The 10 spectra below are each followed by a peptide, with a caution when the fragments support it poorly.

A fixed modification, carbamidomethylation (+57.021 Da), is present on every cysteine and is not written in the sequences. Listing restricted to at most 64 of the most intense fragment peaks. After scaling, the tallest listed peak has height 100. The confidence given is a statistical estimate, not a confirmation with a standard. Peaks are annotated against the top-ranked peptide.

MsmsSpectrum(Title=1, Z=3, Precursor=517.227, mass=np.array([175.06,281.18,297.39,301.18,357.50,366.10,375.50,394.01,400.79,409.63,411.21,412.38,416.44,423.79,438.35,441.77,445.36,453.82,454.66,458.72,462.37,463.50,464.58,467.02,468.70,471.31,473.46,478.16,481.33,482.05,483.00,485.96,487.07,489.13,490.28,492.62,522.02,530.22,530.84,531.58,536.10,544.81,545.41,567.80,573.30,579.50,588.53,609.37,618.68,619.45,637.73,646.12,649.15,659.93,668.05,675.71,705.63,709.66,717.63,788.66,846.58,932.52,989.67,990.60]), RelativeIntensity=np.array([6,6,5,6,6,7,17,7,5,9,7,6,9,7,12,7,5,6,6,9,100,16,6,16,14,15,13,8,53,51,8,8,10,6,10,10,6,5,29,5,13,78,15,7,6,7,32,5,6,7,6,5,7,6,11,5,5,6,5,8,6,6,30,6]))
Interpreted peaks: y_1 +R (175.06), y_4 +EEG (490.28), y_7++ +EQK (438.35), b_8++ (530.22), b_8-H3PO4++ (481.33), a_3 (366.10)
Best match: IIS[+79.9663]S[+79.9663]IEQKEEGR selected as M+1 [probable]; alternatively IIS[+79.9663]S[+79.9663]IEQ[+0.9840]KEEGR [unlikely]
Monoisotopic mass: 1547.6634 Da
Residues the ladder does not order: I1-I5, E6-K8, E9-G11

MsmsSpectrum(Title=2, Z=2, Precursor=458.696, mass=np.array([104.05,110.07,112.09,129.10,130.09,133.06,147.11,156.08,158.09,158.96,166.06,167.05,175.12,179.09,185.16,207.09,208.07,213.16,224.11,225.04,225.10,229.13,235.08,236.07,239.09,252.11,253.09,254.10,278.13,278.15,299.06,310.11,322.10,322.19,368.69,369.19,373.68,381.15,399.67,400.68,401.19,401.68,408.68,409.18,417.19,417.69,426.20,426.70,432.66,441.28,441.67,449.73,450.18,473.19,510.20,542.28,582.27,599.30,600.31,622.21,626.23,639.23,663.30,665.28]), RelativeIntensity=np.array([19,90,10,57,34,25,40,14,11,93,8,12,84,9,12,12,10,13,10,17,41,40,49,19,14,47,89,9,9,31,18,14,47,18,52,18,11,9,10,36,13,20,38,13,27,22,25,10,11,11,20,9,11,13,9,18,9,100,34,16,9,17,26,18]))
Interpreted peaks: no ion series assigned
Best match: no peptide assigned

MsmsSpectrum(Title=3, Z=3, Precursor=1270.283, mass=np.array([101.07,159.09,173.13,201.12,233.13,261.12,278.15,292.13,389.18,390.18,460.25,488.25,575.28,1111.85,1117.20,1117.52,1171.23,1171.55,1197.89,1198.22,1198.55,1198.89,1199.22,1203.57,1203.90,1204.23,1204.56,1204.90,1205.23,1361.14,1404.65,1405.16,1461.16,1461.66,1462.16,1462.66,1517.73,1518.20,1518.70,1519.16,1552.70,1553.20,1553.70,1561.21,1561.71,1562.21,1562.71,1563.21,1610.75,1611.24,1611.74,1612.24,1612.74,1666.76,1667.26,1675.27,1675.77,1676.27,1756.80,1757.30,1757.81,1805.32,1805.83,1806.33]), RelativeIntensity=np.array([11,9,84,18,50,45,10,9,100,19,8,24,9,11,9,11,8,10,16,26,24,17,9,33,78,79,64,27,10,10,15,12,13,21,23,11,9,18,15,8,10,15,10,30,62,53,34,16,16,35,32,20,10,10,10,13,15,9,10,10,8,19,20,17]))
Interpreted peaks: no ion series assigned
Best match: no reliable match

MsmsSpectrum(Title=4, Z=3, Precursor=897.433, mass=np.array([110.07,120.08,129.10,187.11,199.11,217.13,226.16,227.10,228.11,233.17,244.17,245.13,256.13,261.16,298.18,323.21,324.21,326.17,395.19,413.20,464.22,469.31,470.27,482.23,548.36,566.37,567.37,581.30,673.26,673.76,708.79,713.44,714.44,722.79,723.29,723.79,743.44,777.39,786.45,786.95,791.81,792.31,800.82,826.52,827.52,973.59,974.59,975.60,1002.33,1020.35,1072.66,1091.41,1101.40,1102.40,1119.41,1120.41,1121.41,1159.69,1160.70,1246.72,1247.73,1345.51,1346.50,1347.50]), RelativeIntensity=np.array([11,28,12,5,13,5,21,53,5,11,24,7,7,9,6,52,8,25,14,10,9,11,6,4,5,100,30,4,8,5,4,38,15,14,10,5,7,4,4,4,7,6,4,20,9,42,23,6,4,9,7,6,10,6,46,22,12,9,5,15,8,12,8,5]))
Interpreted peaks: no ion series assigned
Best match: unassigned

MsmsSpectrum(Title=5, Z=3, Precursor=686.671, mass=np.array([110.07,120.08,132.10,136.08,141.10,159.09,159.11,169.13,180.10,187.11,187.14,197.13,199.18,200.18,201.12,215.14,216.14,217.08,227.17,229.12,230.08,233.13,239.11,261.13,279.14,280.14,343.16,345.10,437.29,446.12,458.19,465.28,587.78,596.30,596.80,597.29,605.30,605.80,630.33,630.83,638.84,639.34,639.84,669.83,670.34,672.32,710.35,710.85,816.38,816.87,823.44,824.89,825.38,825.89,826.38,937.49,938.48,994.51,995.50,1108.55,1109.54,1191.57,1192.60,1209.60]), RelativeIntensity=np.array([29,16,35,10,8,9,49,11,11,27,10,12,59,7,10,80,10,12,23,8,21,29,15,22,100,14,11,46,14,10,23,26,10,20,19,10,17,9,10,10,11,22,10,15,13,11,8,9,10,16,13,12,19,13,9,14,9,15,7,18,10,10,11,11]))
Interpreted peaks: no ion series assigned
Best match: no reliable match

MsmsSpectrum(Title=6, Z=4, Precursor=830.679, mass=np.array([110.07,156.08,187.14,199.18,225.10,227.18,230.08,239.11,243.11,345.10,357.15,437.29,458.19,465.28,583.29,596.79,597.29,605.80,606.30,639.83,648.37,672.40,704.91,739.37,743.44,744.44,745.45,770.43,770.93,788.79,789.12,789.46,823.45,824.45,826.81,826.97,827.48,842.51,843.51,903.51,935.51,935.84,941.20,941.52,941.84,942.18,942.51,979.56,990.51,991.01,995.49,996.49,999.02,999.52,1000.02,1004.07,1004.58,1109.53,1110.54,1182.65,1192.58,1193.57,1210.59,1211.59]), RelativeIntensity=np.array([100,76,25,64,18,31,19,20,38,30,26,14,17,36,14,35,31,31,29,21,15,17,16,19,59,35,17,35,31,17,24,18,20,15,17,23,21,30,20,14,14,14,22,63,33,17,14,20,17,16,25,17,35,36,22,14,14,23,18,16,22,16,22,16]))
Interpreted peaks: no ion series assigned
Best match: none found

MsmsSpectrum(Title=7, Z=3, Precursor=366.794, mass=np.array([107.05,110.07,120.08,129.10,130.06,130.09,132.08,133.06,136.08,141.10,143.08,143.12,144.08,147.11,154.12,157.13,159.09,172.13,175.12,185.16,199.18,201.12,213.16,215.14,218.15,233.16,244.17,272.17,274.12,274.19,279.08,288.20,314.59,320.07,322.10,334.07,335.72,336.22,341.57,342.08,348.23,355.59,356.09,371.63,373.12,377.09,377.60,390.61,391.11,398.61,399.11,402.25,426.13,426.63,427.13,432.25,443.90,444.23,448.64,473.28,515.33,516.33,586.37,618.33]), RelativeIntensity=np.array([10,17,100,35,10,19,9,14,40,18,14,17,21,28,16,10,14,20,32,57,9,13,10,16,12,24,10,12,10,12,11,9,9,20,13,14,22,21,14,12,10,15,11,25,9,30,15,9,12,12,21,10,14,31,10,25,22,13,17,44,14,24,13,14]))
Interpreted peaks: no ion series assigned
Best match: unidentified

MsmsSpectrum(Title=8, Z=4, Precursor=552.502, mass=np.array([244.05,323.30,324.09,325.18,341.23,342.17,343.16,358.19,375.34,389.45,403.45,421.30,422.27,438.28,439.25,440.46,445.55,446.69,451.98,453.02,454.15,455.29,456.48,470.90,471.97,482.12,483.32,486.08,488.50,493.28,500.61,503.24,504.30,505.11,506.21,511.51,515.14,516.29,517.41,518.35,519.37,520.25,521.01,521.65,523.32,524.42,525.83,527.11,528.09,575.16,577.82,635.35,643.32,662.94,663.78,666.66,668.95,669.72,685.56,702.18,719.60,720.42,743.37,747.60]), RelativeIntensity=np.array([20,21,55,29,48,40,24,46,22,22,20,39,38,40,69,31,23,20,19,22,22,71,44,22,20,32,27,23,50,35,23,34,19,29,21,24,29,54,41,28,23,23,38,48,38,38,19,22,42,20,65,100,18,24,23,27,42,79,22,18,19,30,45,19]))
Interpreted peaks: no ion series assigned
Best match: none found

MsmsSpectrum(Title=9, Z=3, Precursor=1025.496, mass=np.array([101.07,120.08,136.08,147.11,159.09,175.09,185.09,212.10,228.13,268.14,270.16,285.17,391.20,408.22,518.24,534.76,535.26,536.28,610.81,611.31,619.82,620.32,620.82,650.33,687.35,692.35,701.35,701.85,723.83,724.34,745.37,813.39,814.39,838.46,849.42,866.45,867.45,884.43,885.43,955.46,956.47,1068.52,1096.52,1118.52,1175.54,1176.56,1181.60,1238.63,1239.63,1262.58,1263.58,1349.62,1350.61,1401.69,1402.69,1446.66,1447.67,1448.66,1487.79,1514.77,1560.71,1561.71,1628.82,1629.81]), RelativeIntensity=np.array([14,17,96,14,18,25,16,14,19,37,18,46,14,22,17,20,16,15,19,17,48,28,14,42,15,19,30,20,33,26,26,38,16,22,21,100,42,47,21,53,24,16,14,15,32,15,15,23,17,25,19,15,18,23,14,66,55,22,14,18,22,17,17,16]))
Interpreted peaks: no ion series assigned
Best match: none found

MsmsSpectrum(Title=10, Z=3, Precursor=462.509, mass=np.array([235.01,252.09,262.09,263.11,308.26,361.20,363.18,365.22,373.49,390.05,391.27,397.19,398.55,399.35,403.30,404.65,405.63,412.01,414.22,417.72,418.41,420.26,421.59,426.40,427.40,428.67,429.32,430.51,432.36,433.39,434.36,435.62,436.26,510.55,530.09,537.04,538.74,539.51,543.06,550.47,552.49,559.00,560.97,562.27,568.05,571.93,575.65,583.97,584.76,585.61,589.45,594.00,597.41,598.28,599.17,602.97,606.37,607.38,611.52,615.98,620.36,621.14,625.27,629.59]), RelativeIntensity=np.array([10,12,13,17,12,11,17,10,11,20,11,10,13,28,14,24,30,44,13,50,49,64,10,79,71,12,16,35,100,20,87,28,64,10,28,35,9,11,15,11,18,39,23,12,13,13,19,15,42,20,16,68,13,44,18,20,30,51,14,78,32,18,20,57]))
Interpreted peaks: y_2 +SR (262.09), y_4 +SS (436.26), y_7++ +SS[+79.9663]S[+79.9663] (429.32), b_11++ (606.37)
Best match: EVRGSSS[+79.9663]S[+79.9663]SSSR [unlikely]; alternatively EVRGSSS[+79.9663]SSS[+79.9663]SR [unlikely]; alternatively EVRGS[+79.9663]SSS[+79.9663]SSSR [unlikely]; alternatively EVRGSS[+79.9663]SS[+79.9663]SSSR [unlikely]

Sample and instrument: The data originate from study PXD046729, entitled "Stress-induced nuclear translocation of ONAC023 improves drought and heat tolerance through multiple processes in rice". The sample under study is from Oryza sativa. The study asks how the rice NAC transcription factor ONAC023 is moved into the nucleus under drought and heat stress. Anti-FLAG immunoprecipitation followed by mass spectrometry was done on seedlings of a line overexpressing FLAG-tagged ONAC023 and on wild-type seedlings, after drought or heat stress, in two repeats, to find interacting proteins. Seedlings crosslinked with EGS and formaldehyde, proteins extracted and immunoprecipitated with anti-FLAG magnetic beads, eluted, briefly run on SDS-PAGE, in-gel trypsin digestion; LC-MS/MS on Orbitrap Velos Pro. Tandem mass spectra were obtained on LTQ Orbitrap Velos. Fragments were measured at unit resolution, so match them within 0.5 m/z.